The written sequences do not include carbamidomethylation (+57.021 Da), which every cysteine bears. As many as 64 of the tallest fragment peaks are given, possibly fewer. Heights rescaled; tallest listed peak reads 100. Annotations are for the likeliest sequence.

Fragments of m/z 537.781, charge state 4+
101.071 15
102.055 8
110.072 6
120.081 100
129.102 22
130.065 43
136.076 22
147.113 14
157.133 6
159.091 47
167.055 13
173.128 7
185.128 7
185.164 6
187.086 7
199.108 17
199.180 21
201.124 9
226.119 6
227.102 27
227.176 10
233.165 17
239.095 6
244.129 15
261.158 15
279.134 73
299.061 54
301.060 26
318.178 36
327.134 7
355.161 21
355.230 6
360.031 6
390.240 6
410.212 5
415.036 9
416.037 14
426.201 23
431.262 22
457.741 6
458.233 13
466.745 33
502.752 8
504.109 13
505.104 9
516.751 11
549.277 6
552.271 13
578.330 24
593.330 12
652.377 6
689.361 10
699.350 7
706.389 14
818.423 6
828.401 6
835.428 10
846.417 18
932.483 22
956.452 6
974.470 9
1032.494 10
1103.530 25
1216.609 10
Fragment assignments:
- imm Q, 101.071
- imm E, 102.055
- imm H, 110.072
- imm F, 120.081
- y1-H2O, 129.102
- y1, 147.113
- AL-CO internal, 157.133
- imm W, 159.091
- AL internal, 185.128
- PE-CO internal, 199.108
- PE internal, 227.102
- a2, 233.165
- y2-NH3, 244.129
- b2, 261.158
- y3, 318.178
- PEQ internal, 355.161
- y4, 431.262
- y8-H2O 2+, 457.741
- y8-NH3 2+, 458.233
- y8 2+, 466.745
- b8 2+, 516.751
- b9 2+, 552.271
- y5, 578.330
- y6-NH3, 689.361
- b6, 699.350
- y6, 706.389
- a7, 818.423
- b7-H2O, 828.401
- y7, 835.428
- b7, 846.417
- y8, 932.483
- b8, 1032.494
- b9, 1103.530
- b10, 1216.609
Proposed sequence: FLVHDSFWALPEQFLGNK [99%]
Molecular formula: C104H146N24O26; Monoisotopic mass: 2147.0840 Da; Protein match: Basement membrane-specific heparan sulfate proteoglycan core protein (HSPG2, P98160); Position in protein: 589-606; Protein's organism: Homo sapiens

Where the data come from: The sample material stems from Homo sapiens. Digested with trypsin. Precursor fragmentation: HCD.